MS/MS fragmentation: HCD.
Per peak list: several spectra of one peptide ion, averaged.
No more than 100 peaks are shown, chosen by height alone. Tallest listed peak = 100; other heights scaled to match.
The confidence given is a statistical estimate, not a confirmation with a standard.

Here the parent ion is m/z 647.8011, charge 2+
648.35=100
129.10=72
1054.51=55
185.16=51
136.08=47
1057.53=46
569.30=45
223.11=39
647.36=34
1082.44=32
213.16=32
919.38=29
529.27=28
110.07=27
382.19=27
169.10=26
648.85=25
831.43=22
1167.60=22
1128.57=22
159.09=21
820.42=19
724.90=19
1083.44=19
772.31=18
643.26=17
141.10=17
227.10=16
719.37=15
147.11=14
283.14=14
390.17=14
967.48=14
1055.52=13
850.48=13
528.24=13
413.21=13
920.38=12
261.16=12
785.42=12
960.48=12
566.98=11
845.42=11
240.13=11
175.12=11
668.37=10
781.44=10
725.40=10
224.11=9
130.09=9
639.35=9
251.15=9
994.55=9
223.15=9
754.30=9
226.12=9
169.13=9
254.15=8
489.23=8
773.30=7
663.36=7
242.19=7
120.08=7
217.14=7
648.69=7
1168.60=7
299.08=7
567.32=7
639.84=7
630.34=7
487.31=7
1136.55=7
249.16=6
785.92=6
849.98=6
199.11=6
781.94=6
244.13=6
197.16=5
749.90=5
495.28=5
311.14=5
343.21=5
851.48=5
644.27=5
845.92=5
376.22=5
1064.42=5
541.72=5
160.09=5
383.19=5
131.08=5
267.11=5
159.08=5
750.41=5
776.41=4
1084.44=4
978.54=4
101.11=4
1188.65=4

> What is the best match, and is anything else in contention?
VLYFEN[Deamidated]DHEK (0.99)

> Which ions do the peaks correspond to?
101.11: K immonium
110.07: H immonium
120.08: F immonium
129.10: y1-H2O
130.09: y1-NH3
136.08: Y immonium
147.11: y1
185.16: a2
213.16: b2
376.22: b3
413.21: y3
528.24: y4
541.72: y8²⁺
643.26: y5
644.27: y5+i
754.30: y6-H2O
772.31: y6
773.30: y6+i
919.38: y7
920.38: y7+i
1064.42: y8-H2O
1082.44: y8
1083.44: y8+i
1084.44: y8+2i

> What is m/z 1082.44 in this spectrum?
That's y8 at m/z 1082.44, in other words the last 8 residues (YFENDHEK), charge 1+.

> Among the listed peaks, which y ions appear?
y1, y3, y4, y5, y6, y7 and y8.

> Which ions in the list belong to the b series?
b2 and b3.

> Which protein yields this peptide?
4-alpha-glucanotransferase (malQ, P15977), residues 519 to 528.